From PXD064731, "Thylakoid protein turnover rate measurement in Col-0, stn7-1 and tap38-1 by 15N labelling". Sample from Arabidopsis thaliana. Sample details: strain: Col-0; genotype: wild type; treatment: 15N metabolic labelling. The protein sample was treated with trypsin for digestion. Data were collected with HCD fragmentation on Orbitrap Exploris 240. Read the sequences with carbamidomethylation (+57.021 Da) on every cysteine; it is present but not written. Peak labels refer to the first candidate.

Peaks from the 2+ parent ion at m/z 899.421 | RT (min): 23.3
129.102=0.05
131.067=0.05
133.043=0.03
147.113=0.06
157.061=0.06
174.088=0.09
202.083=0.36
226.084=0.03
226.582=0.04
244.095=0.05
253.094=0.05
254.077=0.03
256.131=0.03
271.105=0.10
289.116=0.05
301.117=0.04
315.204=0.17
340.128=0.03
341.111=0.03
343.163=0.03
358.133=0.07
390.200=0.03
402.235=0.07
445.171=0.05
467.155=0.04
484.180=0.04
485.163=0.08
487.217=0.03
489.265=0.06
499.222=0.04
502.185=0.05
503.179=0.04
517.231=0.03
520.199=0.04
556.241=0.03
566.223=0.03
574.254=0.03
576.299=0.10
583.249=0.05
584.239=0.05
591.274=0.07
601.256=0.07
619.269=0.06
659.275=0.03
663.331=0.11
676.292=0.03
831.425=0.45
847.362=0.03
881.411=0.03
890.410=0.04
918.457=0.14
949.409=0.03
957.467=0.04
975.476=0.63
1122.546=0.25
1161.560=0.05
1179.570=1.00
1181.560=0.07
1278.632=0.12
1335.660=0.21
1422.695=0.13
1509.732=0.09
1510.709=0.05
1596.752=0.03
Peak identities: y1 +K 147.113, y3 +PA 315.204, y4 +S 402.235, y5 +S 489.265, y6 +S 576.299, y7 +S 663.331, y9 +PA 831.425, y10 +S 918.457, y11 +G 975.476, y12 +F 1122.546, y13 +G 1179.570, y14 +V 1278.632, y15 +G 1335.660, y16 +S 1422.695, y17 +S 1509.732, y18 +S 1596.752, b2 +NS 202.083, b3 +S 289.116, b6 +SSG 520.199, b7 +V 619.269, b8 +G 676.292, y1-H2O 129.102, y11-H2O 957.467, y13-H2O 1161.560, b3-H2O 271.105, b4-H2O 358.133, b5-H2O 445.171, b6-H2O 502.185, b6-NH3 503.179, b7-H2O 601.256, b11-H2O 949.409, a2 174.088, a7 591.274, precursor-H2O++ 890.410, int(SPA) 256.131, int(SPAS) 343.163, int(PASSSS) 517.231
Match: NSSSSGVGFGSPASSSSPAK (confidence 99%)
Modified residues: none
Chemical formula: C73H116N22O31
Explained intensity: 82%
Backbone bonds with an ion: 16 of 19
Precursor neutral mass: 1796.827 Da